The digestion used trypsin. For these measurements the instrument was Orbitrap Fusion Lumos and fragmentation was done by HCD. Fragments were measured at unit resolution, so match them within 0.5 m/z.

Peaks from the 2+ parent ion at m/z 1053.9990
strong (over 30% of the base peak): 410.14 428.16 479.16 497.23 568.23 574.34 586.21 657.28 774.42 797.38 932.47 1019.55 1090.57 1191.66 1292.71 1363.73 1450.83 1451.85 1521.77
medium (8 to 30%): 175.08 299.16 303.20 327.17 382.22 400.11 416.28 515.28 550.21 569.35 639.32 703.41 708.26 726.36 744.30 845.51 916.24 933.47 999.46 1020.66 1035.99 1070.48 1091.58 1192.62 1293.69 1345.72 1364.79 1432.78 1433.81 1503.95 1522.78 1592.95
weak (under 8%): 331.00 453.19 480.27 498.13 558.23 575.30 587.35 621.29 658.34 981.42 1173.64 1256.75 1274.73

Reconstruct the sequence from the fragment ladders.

A neutral mass of 2105.983 Da follows from the precursor at m/z 1053.9990 with charge 2+.

y series, read from the C-terminus, beginning at water plus a proton (19.018):
y1 175.08: +156.06 = R
y2 303.20: +128.12 = K/Q
y3 416.28: +113.08 = L/I
y5 574.34: +158.06 = a gap (could be A + S, or G + T, in either order)
y6 703.41: +129.07 = E
y7 774.42: +71.01 = A
y8 845.51: +71.09 = A
y9 932.47: +86.96 = S
y10 1019.55: +87.08 = S
y11 1090.57: +71.02 = A
y12 1191.66: +101.09 = T
y13 1292.71: +101.05 = T
y14 1363.73: +71.02 = A
y15 1450.83: +87.10 = S
y16 1521.77: +70.94 = A
y17 1592.95: +71.18 = A
The whole peptide (MH+) lies 514.04 above the last y ion, matching residues not identified by this step

The b ions, taken from the N-terminus, build up from a proton (1.007):
b ion 327.17: +326.16 = tentatively Y + Y
b ion 428.16: +100.99 = T
b ion 515.28: +87.12 = S
b ion 586.21: +70.93 = A
b ion 657.28: +71.07 = A
b ion 744.30: +87.02 = S

So far the sequence reads <326.16>TSAASATTASSAAE<158.06>L(K/Q)R, with masses in place of the unread parts. Read L as L or I.

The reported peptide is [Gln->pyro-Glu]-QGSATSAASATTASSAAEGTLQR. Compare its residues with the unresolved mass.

[Gln->pyro-Glu]-QGSA weighs 326.123, for the gap of 326.16.
GT weighs 158.069, for the gap of 158.06.
Whole peptide: calculated 2105.983 Da, measured 2105.983.

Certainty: 0.99
Assigned peaks:
175.08 → y_1
299.16 → a_4
303.20 → y_2
327.17 → b_4
400.11 → a_5
410.14 → b_5-18
416.28 → y_3
428.16 → b_5
497.23 → b_6-18
515.28 → b_6
558.23 → a_7
568.23 → b_7-18
569.35 → b_7-18 isotope
574.34 → y_5
575.30 → y_5 isotope
586.21 → b_7
639.32 → b_8-18
657.28 → b_8
658.34 → b_8 isotope
703.41 → y_6
726.36 → b_9-18
744.30 → b_9
774.42 → y_7
797.38 → b_10-18 or y_17^2
845.51 → y_8
932.47 → y_9
933.47 → y_9 isotope
999.46 → b_12-18
1019.55 → y_10
1020.66 → y_10 isotope
1070.48 → b_13-18
1090.57 → y_11
1091.58 → y_11 isotope
1173.64 → y_12-18
1191.66 → y_12
1192.62 → y_12 isotope
1274.73 → y_13-18
1292.71 → y_13
1293.69 → y_13 isotope
1345.72 → y_14-18
1363.73 → y_14
1364.79 → y_14 isotope
1432.78 → y_15-18
1433.81 → y_15-18 isotope
1450.83 → y_15
1451.85 → y_15 isotope
1521.77 → y_16
1522.78 → y_16 isotope
1592.95 → y_17